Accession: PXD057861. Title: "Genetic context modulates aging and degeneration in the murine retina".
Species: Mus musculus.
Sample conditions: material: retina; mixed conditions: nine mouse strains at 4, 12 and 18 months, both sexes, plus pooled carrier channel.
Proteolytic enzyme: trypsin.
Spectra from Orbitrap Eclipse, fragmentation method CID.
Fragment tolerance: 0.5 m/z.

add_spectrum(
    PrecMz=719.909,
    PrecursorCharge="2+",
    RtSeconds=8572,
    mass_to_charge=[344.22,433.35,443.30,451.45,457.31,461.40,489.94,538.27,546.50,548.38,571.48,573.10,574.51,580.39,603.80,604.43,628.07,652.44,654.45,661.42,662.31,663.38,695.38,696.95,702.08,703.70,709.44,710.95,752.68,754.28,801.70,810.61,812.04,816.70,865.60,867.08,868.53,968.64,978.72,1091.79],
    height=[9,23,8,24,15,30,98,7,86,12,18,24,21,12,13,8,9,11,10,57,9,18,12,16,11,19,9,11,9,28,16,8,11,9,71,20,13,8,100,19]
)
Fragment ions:
461.40  y4
574.51  y5 +I
548.38  b3 +[TMTpro]-AAT
695.38  b4 +F
752.68  b5 +G
865.60  b6 +L
978.72  b7 +I
1091.79  b8 +L
443.30  y4-H2O
710.95  p-H2O²⁺
Possible sequences:
1) [TMTpro]-AATFGLILDDV (prob. 99%)
Modified residues: a TMTpro tag on the N-terminus | Formula: C60[13C]7H108N12[15N]2O20 | Theoretical neutral mass: 1437.8040 Da | Matched intensity: 32% | Observed mass: 1437.803 Da | Peptide ends: one end was not made by the enzyme | Residues the ladder does not order: A1-T3, D9-V11